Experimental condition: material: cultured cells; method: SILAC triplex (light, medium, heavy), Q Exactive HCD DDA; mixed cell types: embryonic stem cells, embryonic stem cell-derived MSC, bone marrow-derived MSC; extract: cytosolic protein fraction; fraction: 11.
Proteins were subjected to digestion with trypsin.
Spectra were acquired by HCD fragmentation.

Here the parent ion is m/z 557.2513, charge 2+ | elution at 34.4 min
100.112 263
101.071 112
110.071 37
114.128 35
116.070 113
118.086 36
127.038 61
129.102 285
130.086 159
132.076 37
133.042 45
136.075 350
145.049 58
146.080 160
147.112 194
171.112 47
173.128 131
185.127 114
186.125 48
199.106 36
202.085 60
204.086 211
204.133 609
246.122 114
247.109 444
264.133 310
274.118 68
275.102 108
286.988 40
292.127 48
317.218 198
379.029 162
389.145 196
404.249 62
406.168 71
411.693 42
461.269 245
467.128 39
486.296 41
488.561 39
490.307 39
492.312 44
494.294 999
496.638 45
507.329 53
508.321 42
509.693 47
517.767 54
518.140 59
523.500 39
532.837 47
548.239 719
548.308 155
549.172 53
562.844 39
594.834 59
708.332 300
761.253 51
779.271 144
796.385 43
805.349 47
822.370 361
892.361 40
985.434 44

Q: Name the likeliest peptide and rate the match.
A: QYNC(cam)SGSLGK, probability 99%

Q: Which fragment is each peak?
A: 147.112 (y1), 204.133 (y2), 317.218 (y3), 404.249 (y4), 461.269 (y5), 548.308 (y6), 708.332 (y7), 822.370 (y8), 411.693 (y8++), 985.434 (y9), 292.127 (b2), 406.168 (b3), 129.102 (y1-H2O), 130.086 (y1-NH3), 186.125 (y2-H2O), 805.349 (y8-NH3), 274.118 (b2-H2O), 275.102 (b2-NH3), 389.145 (b3-NH3), 549.172 (b4-NH3), 779.271 (b7-H2O), 892.361 (b8-H2O), 101.071 (a1), 264.133 (a2), 548.239 (precursor-H2O++), 171.112 (int LG), 133.042 (imm C(cam)), 136.075 (imm Y)

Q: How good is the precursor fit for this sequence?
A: The mass error is -3.6 ppm, as the calculated m/z is 557.2533.

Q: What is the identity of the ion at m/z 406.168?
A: The signal at m/z 406.168 is annotated b3: the first 3 residues (QYN), charge 1+.

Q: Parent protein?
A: BEN domain-containing protein 3 (BEND3, Q5T5X7), residues 594 to 603.

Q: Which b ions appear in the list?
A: b2 and b3.